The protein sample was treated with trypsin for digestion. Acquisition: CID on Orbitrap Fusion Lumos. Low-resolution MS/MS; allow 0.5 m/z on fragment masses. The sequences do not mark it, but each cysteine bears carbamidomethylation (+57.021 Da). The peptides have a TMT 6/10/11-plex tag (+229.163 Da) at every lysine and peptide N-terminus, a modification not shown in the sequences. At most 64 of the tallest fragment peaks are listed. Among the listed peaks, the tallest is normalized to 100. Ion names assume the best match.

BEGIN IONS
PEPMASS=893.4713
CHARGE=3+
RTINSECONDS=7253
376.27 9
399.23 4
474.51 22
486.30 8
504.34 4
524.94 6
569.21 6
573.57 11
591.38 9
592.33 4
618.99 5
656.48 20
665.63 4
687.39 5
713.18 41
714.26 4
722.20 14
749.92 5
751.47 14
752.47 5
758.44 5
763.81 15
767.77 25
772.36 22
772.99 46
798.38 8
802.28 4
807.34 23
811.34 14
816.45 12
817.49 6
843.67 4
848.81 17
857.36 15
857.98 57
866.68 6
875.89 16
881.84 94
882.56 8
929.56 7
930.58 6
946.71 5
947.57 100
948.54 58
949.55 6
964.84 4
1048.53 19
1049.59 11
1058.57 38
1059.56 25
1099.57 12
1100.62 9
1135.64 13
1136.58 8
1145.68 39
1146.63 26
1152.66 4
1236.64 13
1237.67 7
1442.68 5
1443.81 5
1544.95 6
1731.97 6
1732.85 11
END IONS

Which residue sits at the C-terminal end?
K = lysine.

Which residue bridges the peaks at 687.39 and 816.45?
Observed 129.06, residue mass 129.04, matched to glutamate (E).

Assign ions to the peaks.
376.27 = y(1) +K, 504.34 = y(2) +Q, 591.38 = y(3) +S, 751.47 = y(4) +C, 947.57 = y(6) +PV, 474.51 = y(6)^2, 1048.53 = y(7) +T, 524.94 = y(7)^2, 1135.64 = y(8) +S, 1236.64 = y(9) +T, 618.99 = y(9)^2, 767.77 = y(12)^2 +PSL, 811.34 = y(13)^2 +S, 875.89 = y(14)^2 +E, 687.39 = b(4), 816.45 = b(5) +E, 1058.57 = b(7) +LE, 1145.68 = b(8) +S, 573.57 = b(8)^2, 665.63 = b(10)^2 +PS, 1442.68 = b(11) +L, 722.20 = b(11)^2, 772.36 = b(12)^2 +T, 1731.97 = b(14) +ST, 964.84 = b(16)^2 +PV, 486.30 = y(2)-18, 758.44 = y(12)-18^2, 1732.85 = y(14)-17, 798.38 = b(5)-18, 656.48 = b(10)-18^2, 713.18 = b(11)-18^2, 592.33 = y(3) 13C, 752.47 = y(4) 13C, 817.49 = b(5) 13C, 948.54 = y(6) 13C, 1049.59 = y(7) 13C, 1059.56 = b(7) 13C, 1136.58 = y(8) 13C, 1146.63 = b(8) 13C, 1237.67 = y(9) 13C

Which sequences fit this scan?
1) QDTLELESPSLTSTPVCSQK (0.99)

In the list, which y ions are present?
y1, y2, y3, y4, y6, y7, y8, y9, y12, y13 and y14.